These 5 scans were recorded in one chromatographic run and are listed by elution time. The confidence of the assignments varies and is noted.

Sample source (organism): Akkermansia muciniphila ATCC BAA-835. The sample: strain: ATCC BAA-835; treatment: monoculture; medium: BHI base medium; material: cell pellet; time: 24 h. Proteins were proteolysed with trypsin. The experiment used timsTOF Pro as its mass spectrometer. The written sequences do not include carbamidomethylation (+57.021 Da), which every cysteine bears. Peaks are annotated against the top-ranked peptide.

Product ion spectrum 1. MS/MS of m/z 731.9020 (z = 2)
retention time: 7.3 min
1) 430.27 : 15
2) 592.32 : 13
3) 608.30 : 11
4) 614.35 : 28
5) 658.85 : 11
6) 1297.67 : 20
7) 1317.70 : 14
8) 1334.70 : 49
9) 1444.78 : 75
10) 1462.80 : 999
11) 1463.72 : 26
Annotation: y4 430.27, y6 +PS 614.35, y14 1334.70, b6 592.32, b14(2+) 658.85, y14-17 1317.70, prec 1462.80
Top candidate: KPASAHGVTPSPSVK [probable]
Bond coverage: 5 of 14 | From protein: Sulfatase (Amuc_0451, B2UNH7)

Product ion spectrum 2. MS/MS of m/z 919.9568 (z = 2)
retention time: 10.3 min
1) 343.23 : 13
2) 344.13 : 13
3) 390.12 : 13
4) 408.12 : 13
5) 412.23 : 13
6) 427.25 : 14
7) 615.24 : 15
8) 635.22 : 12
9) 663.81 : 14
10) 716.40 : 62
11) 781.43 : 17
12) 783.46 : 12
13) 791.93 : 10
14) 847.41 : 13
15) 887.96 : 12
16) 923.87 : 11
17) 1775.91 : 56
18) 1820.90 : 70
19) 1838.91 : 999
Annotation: y3 +PVK 343.23, y14(2+) 716.40, b3 +EMM(+15.99) 408.12, b3-64 344.13, b3-18 390.12, prec-64(2+) 887.96, prec 1838.91
Top candidate: EMM(+15.99)PEAPQKPQAAAPVK [unlikely]; alternatively EM(+15.99)MPEAPQKPQAAAPVK [unlikely]

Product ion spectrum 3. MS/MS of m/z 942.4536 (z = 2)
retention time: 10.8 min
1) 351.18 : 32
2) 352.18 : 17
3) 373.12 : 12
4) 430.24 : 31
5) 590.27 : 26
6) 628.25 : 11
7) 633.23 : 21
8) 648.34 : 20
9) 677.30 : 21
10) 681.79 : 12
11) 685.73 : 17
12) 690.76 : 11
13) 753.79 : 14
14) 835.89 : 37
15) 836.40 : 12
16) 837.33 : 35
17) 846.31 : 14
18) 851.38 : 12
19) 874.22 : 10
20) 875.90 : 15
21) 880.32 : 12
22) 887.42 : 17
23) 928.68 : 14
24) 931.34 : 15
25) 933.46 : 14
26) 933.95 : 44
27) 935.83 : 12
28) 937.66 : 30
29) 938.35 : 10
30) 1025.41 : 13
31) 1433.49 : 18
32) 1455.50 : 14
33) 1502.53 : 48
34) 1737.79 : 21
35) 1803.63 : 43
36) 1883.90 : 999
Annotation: y7 887.42, y14(2+) 835.89, b3 +VNH 351.18, b6 +PSL 648.34, b15 1737.79, prec-18(2+) 933.46, prec 1883.90
Top candidate: VNHPSLPDHPDHDLYK [probable]
Bond coverage: 5 of 15 | From protein: O-acetylhomoserine/O-acetylserine sulfhydrylase (Amuc_2013, B2UP52)

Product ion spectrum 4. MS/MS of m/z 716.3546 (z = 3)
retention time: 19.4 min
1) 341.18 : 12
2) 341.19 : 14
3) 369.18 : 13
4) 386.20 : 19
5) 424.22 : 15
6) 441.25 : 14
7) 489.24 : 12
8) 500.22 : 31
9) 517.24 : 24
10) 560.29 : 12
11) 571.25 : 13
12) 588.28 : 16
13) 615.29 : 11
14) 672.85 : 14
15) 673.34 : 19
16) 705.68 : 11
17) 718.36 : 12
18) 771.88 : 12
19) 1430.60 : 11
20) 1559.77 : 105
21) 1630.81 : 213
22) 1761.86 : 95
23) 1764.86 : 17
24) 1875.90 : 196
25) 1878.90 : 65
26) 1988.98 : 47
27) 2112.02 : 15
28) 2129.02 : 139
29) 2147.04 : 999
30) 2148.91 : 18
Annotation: y12(2+) 672.85, y14 +QS 1559.77, y15 +A 1630.81, y16 +M 1761.86, y17 +N 1875.90, y18 +I 1988.98, b4 386.20, b5 +M 517.24, b6 +A 588.28, y14-17(2+) 771.88, b4-17 369.18, b5-17 500.22, b6-17 571.25, a5 489.24, a6 560.29, prec 2147.04
Top candidate: TGINMAQSAASDHDFTVLIR [probable]
Bond coverage: 6 of 19 | From protein: AMP nucleosidase (Amuc_1504, B2UL52)

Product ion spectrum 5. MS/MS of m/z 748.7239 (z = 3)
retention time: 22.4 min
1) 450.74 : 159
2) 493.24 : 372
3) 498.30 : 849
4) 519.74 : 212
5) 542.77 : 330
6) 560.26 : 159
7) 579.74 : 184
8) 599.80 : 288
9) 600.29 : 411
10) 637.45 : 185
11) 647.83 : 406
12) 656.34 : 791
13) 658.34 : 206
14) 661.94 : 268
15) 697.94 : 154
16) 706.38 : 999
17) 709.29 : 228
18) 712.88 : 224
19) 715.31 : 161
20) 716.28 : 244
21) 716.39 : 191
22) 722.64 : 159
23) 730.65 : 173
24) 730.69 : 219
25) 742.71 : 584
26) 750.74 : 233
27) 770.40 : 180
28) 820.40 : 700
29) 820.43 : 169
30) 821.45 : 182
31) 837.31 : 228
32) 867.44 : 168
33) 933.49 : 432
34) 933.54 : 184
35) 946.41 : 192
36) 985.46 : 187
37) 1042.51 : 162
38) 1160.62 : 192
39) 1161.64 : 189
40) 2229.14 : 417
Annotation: y6 706.38, y7 +N 820.43, y8 +L 933.49, y10 +NL 1160.62, b4 498.30, b8 985.46, b8(2+) 493.24, b9(2+) +V 542.77, b10(2+) +N 599.80, b11(2+) +L 656.34, b12(2+) +L 712.88, b11-17(2+) 647.83, b15-17(2+) 867.44, prec-18(3+) 742.71
Top candidate: RLDIPM(+15.99)DQVNLLNPDFLSK [probable]
Bond coverage: 7 of 18 | From protein: Small ribosomal subunit protein bS18 (Amuc_0094, B2ULP5)